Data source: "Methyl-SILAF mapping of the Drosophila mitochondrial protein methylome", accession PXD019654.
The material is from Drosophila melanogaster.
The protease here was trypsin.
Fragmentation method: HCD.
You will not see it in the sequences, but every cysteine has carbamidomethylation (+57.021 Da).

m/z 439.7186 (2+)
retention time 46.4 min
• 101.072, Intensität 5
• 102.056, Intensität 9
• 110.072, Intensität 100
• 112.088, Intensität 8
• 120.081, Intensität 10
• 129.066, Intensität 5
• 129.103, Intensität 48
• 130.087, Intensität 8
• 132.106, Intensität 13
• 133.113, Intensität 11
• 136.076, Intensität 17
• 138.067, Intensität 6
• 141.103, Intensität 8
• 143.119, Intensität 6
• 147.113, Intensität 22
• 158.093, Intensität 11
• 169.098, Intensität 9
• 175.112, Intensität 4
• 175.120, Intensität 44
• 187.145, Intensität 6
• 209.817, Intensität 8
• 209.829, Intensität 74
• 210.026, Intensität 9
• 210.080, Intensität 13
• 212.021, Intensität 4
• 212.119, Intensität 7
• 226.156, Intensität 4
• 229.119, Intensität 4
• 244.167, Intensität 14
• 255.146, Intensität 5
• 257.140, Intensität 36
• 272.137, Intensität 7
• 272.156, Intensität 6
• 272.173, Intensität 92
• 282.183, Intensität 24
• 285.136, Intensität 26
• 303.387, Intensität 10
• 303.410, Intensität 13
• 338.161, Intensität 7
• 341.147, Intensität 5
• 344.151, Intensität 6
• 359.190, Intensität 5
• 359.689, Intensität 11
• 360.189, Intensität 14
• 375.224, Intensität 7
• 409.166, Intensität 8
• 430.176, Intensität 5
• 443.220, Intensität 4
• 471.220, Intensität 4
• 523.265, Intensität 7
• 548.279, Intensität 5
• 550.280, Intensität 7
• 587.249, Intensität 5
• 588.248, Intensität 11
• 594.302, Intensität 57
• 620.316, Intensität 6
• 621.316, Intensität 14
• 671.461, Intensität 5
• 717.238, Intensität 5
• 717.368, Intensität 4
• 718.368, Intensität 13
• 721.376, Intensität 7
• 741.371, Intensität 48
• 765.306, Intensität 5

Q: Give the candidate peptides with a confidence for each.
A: {"HFAAYNR": 0.98}

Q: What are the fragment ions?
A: Imm-H = 110.072, Imm-R-NH3 = 112.088, Imm-F = 120.081, Imm-Y = 136.076, y1-NH3 = 158.093, y1 = 175.120, a2 = 257.140, y2-NH3 = 272.137, b2 = 285.136, b3-H2O = 338.161, b6-NH3++ = 344.151, y4 = 523.265, y5 = 594.302, y6 = 741.371

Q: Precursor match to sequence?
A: Error +3.6 ppm vs. calculated m/z 439.7170.